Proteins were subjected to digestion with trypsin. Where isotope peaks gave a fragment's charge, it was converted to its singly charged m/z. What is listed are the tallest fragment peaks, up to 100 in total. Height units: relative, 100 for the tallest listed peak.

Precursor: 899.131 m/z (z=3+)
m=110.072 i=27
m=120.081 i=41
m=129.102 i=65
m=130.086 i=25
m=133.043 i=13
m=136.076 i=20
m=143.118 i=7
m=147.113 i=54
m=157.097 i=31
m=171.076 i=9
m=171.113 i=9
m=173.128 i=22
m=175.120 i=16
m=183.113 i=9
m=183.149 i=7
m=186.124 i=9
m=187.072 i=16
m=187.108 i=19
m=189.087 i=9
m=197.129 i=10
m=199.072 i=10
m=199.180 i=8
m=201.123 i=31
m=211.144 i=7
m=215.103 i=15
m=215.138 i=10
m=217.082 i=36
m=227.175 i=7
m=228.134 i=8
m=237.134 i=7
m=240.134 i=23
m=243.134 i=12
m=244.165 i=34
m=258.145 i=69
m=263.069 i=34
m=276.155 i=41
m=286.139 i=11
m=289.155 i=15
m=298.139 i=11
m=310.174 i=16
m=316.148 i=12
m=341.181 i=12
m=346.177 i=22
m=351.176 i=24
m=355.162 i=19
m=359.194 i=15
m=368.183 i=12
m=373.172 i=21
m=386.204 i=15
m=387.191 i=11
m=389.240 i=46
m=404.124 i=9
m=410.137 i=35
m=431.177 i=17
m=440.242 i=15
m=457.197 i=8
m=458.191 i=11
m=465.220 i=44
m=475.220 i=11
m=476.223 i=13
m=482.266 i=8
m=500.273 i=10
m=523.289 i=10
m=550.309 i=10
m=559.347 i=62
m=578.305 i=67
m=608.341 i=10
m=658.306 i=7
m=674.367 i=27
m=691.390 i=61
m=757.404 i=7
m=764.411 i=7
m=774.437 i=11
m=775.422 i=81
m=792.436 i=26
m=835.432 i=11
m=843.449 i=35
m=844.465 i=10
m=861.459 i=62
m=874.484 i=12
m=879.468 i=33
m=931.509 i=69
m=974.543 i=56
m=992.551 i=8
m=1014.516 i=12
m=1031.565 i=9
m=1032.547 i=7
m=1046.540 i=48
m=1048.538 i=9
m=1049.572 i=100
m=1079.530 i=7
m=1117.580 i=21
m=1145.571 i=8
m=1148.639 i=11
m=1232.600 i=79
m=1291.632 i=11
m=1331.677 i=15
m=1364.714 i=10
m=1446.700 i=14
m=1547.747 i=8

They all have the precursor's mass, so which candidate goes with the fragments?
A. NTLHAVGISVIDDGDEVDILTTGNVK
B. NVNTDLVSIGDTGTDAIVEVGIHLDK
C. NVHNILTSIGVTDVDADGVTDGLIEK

C, sequence NVHNILTSIGVTDVDADGVTDGLIEK. b and y ions matched in the spectrum: 3 for A, 1 for B and 25 for C.

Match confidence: 99%
Fragment ions: 110.072 is imm(H) | 129.102 is y(1)-H2O | 130.086 is y(1)-NH3 | 143.118 is IG-CO internal | 147.113 is y(1) | 157.097 is GV internal | 171.076 is TS-H2O internal | 171.113 is IG internal | 173.128 is SI-CO internal | 183.113 is SI-H2O internal | 186.124 is a(2) | 187.072 is DA internal | 187.108 is DV-CO internal | 189.087 is TS internal | 197.129 is LT-H2O internal | 199.072 is TD-H2O internal | 199.180 is IL-CO internal | 201.123 is SI internal | 215.103 is DV internal | 215.138 is LT internal | 217.082 is TD internal | 227.175 is IL internal | 228.134 is NI internal | 237.134 is VH internal | 243.134 is IE internal | 258.145 is y(2)-H2O | 276.155 is y(2) | 286.139 is VDA internal | 298.139 is VTD-H2O internal | 316.148 is VTD internal | 351.176 is b(3) | 359.194 is TSIG internal | 373.172 is GVTD internal | 389.240 is y(3) | 431.177 is TDVD internal | 440.242 is b(8)²⁺ | 465.220 is b(4) | 550.309 is a(5) | 559.347 is y(5) | 578.305 is b(5) | 674.367 is y(6) | 691.390 is b(6) | 757.404 is y(7)-H2O | 774.437 is b(7)-H2O | 775.422 is y(7) | 792.436 is b(7) | 861.459 is b(8)-H2O | 874.484 is y(8) | 879.468 is b(8) | 931.509 is y(9) | 974.543 is b(9)-H2O | 992.551 is b(9) | 1031.565 is b(10)-H2O | 1032.547 is b(10)-NH3 | 1046.540 is y(10) | 1049.572 is b(10) | 1117.580 is y(11) | 1145.571 is b(23)-NH3²⁺ | 1148.639 is b(11) | 1232.600 is y(12) | 1331.677 is y(13) | 1364.714 is b(13) | 1446.700 is y(14) | 1547.747 is y(15)